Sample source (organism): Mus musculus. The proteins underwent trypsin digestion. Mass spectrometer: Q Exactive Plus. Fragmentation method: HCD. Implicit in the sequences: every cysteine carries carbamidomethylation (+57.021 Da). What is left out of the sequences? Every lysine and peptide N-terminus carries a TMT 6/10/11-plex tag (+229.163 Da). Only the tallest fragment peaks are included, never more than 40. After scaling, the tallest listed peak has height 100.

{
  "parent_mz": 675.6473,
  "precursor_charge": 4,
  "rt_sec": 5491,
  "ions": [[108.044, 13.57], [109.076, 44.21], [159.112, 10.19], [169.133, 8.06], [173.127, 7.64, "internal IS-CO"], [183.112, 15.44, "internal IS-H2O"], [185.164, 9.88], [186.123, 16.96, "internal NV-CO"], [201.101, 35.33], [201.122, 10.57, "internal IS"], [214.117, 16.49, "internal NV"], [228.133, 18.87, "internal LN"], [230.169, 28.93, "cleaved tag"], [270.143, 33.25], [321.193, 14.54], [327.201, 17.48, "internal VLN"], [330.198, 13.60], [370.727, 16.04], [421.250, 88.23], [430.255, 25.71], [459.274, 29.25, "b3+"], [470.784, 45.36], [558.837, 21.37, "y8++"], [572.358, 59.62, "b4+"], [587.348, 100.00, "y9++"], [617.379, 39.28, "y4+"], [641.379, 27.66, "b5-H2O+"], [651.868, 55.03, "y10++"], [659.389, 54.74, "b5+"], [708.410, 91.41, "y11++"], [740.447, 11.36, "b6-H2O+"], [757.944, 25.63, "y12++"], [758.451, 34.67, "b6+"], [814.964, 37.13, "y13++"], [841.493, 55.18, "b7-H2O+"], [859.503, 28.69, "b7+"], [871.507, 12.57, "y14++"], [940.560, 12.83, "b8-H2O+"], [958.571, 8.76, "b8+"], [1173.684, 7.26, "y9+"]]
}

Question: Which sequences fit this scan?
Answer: {"ASAISVTVLNVIEGPVFRPGSK": "99%"}

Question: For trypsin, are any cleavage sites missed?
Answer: Zero.

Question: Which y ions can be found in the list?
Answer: y4, y8, y9, y10, y11, y12, y13 and y14.

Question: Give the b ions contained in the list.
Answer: b3, b4, b5, b6, b7 and b8.